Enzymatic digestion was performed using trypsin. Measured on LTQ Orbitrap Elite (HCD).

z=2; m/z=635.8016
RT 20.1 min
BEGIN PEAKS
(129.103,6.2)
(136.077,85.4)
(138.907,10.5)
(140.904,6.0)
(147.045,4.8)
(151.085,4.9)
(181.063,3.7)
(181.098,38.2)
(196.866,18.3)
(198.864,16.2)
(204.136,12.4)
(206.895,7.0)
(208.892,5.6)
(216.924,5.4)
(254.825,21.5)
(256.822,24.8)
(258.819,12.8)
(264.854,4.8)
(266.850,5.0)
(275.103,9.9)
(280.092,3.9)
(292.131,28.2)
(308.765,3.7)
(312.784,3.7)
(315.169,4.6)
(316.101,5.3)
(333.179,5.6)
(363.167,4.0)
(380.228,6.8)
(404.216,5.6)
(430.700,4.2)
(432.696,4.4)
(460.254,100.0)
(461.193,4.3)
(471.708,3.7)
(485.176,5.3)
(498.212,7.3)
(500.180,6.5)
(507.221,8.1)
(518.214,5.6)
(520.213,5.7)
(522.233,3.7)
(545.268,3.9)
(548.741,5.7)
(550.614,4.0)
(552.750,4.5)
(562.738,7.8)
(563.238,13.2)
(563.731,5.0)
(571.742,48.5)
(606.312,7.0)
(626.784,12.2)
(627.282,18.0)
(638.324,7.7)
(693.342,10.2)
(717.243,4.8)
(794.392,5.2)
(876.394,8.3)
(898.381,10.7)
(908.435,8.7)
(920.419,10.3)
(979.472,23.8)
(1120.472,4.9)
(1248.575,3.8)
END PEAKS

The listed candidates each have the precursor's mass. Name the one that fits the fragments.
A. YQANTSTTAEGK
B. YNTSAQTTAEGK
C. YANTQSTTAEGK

A; YQANTSTTAEGK. b and y ions with a match: 10 for A, 4 for B and 5 for C.

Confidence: secure
Ions assigned:
129.10: y1-H2O
136.08: immonium Y
204.14: y2
275.10: b2-NH3
292.13: b2
315.17: y3-H2O
333.18: y3
363.17: b3
404.22: y4
545.27: y11-H2O 2+
606.31: y6
693.34: y7
794.39: y8
908.44: y9
920.42: b9-H2O
979.47: y10